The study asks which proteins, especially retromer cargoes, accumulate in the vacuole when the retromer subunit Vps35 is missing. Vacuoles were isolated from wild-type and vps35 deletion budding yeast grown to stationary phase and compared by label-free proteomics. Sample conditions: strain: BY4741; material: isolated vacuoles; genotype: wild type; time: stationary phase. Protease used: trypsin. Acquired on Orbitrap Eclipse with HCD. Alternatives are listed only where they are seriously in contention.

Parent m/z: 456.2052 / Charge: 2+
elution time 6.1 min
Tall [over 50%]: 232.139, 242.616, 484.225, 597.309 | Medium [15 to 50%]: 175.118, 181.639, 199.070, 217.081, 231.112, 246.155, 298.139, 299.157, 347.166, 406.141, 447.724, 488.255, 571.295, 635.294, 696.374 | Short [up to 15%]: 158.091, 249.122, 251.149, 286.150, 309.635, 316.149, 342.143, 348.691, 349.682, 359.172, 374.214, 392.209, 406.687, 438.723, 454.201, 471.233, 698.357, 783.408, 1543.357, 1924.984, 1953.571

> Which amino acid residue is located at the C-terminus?
Arginine, symbol R.

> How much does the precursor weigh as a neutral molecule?
Applying (m/z − 1.00728) × 2 yields 910.396 Da.

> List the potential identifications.
EFM(+15.99)NQAR
Estimated confidence: 99%

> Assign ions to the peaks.
mz,ion
158.09,y1-NH3
175.12,y1
246.16,y2
249.12,a2
309.64,y5-NH3++
374.21,y3
406.14,b3-H2O
471.23,y4-NH3
488.26,y4
571.30,y5-CH4SO
635.29,y5
Apparently also in the isolation window: ESVIHDGR, charge 2, m/z 456.73; its peaks: b2 217.08, y2 232.14, b3 316.15, y3 347.17, y4 484.23, y5 597.31, y6 696.37, y7 783.41